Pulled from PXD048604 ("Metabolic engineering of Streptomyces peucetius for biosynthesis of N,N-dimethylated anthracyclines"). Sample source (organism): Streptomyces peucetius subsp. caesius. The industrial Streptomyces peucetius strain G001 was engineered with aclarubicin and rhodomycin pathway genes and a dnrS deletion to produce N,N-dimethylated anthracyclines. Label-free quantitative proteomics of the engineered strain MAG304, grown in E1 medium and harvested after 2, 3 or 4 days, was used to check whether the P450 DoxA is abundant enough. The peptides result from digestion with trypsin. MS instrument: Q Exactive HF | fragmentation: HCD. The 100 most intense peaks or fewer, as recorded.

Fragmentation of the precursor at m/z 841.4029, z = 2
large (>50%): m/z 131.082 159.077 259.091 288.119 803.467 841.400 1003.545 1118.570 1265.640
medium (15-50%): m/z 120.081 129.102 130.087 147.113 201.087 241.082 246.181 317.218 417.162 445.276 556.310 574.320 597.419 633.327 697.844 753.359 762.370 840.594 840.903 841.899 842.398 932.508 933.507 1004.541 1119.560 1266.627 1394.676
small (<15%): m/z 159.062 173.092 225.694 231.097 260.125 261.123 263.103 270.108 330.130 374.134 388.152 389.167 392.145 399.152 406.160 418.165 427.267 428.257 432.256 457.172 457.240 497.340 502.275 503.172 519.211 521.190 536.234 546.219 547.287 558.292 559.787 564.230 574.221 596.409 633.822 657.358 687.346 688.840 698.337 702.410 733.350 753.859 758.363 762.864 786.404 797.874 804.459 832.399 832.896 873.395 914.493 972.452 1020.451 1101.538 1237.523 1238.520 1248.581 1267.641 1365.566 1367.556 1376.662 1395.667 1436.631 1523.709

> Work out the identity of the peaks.
y1	147.11
y2	246.18
y3	317.22
y4	445.28
y5	574.32
y6	702.41
y7	803.47
y8	932.51
y9	1003.55
y9 2+	502.28
y10	1118.57
y10 2+	559.79
y11	1265.64
y11 2+	633.33
y12	1394.68
y12 2+	697.84
y13	1523.71
y13 2+	762.37
y14 2+	797.87
b2	159.08
b3	288.12
b4	417.16
b5	564.23
b11	1237.52
b12	1365.57
b13	1436.63
y1-H2O	129.10
y1-NH3	130.09
y4-H2O	427.27
y4-NH3	428.26
y5-H2O	556.31
y8-H2O	914.49
y10-NH3	1101.54
y12-H2O	1376.66
y12-H2O 2+	688.84
y13-H2O 2+	753.36
b3-H2O	270.11
b4-H2O	399.15
b5-H2O	546.22
a2	131.08
a3	260.13
a4	389.17
a5	536.23
p-H2O 2+	832.40
p 2+	841.40
int. AE-CO	173.09
int. AE	201.09
int. ET	231.10
int. EE-H2O	241.08
int. EE	259.09
int. FD	263.10
int. AEE	330.13
int. EFD-H2O	374.13
int. EEF-H2O	388.15
int. EFD	392.15
int. EEF	406.16
int. KEQA	457.24
int. EEFD	521.19
immonium F	120.08
b4 isotope	418.17
y13-H2O 2+ isotope	753.86
p-H2O 2+ isotope	832.90
p 2+ isotope	841.90
p 2+ 2nd isotope	842.40
y8 isotope	933.51
y9 isotope	1004.54
y12 isotope	1395.67

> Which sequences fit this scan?
- SAEEFDAETKEQAVK | 99%

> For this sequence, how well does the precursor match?
The error is +4.2 ppm relative to the theoretical m/z of 841.3994.

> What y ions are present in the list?
y1, y2, y3, y4, y5, y6, y7, y8, y9, y10, y11, y12, y13 and y14.

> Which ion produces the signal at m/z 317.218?
The peak at m/z 317.218 is y3: the last 3 residues (AVK), charge 1+.

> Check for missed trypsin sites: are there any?
1 in total, after K10.